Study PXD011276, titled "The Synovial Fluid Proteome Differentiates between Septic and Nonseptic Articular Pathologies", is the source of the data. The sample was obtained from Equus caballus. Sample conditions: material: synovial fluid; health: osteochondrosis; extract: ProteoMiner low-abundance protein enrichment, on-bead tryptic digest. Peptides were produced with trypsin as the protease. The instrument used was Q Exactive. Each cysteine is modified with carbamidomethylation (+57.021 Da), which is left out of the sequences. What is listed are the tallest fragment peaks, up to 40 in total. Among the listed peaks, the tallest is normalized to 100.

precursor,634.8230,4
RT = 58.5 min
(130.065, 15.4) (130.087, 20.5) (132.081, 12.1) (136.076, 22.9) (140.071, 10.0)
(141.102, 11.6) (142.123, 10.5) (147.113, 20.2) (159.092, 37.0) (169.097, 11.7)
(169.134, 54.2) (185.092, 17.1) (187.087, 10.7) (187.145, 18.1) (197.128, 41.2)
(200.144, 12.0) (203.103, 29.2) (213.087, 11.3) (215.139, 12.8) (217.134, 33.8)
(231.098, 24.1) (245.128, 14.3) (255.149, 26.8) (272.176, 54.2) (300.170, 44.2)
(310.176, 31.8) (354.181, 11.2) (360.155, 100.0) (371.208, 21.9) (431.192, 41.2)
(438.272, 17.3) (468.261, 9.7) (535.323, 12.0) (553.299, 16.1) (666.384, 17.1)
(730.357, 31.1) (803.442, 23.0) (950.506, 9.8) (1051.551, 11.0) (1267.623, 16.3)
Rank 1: WLAPFDPVLTETDTFHLDKYK (0.99)
Theoretical neutral mass: 2535.2686 Da | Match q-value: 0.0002 | Protein match: Serpin family A member 10 (SERPINA10, A0A5F5Q4D2) | Order not fixed by the main ion series: W1-L2, F5-D6, P7-E11, T12-D13
Annotated peaks: 147.113 is y1 +K | 310.176 is y2 +Y | 438.272 is y3 +K | 553.299 is y4 +D | 666.384 is y5 +L | 803.442 is y6 +H | 950.506 is y7 +F | 1051.551 is y8 +T | 1267.623 is y10 +TD | 300.170 is b2 +WL | 371.208 is b3 +A | 468.261 is b4 +P | 730.357 is b6 +FD | 130.087 is y1-17 | 272.176 is a2 | 141.102 is int AP-28 | 169.097 is int AP | 169.134 is int PV-28 | 185.092 is int DP-28 | 187.145 is int LT-28 | 197.128 is int PV | 203.103 is int TE-28 | 213.087 is int DP | 215.139 is int LT | 217.134 is int PF-28 | 231.098 is int TE | 245.128 is int PF | 360.155 is int PFD | 431.192 is int APFD | 136.076 is imm(Y) | 159.092 is imm(W)